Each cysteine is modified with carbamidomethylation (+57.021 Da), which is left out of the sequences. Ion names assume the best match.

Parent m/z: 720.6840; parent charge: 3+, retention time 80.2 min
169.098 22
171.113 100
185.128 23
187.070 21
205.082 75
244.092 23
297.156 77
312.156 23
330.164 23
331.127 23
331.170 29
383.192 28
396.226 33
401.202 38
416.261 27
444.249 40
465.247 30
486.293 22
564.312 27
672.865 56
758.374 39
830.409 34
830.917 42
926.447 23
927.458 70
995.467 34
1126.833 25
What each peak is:
y4	416.261
y7^2	444.249
y15^2	830.409
y18^2	995.467
b2	171.113
internal-DGA	244.092
internal-LTD-H2O	312.156
internal-LTD	330.164
internal-SDQ	331.127
internal-ALTD	401.202
y15^2 13C	830.917
Suggested sequence: AVSDQAEDGALTDWREAVAR
Reliability: 0.90
Mods: none; Matched intensity: 40%; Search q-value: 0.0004; Order not fixed by the main ion series: A1-V2, S3-Q5, A6-D13, W14-E16, A17-R20

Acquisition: The material is from Microbacterium sp. Proteins separated briefly by SDS-PAGE, excised as polyacrylamide bands, trypsin-digested; peptides analysed by nanoLC-MS/MS on a Q Exactive HF with a 180-min gradient. Sample details: strain: Viu2A. Digested with trypsin. Recorded on Q Exactive HF.